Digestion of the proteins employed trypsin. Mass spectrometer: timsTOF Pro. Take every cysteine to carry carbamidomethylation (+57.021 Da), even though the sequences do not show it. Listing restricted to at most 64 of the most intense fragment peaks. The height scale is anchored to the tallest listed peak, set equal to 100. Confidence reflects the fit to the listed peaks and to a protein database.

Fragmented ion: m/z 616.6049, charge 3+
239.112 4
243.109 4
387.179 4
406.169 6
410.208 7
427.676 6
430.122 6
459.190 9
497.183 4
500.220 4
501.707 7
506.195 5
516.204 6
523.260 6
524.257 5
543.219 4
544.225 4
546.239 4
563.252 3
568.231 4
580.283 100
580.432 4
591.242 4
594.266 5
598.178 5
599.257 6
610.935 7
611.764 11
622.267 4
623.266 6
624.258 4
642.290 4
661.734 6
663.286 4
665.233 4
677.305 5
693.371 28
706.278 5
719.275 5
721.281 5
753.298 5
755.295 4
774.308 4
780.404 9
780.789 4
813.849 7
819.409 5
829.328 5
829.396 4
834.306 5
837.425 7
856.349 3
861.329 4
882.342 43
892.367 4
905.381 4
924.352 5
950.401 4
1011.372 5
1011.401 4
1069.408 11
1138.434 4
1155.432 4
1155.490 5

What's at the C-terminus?
Arginine [R].

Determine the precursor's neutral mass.
Taking the proton mass 1.00728 off the m/z and then multiplying by 3 gives 1846.793 Da.

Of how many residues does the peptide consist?
16 residues long.

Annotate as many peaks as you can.
523.260 is y4; 580.283 is y5; 693.371 is y6; 780.404 is y7; 837.425 is y8; 459.190 is b4; 622.267 is b5; 753.298 is b6; 882.342 is b7; 1011.401 is b8; 506.195 is b8(2+); 1155.432 is b10; 663.286 is b12(2+); 563.252 is y5-NH3; 819.409 is y8-H2O; 410.208 is y8-H2O(2+); 497.183 is b8-H2O(2+); 594.266 is a5; 610.935 is precursor-NH3(3+); 239.112 is internal-TH; 243.109 is internal-GGQ; 406.169 is internal-GGQY

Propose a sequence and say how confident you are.
YGTHYMEEGSLGGQYR, secure

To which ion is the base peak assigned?
The identity of the m/z 580.283 peak is y5: the last 5 residues (GGQYR), charge 1+.

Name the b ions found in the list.
b4, b5, b6, b7, b8, b10 and b12.

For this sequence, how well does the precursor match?
The theoretical value, m/z 616.6054, yields a relative error of -0.9 ppm.

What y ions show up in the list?
y4, y5, y6, y7 and y8.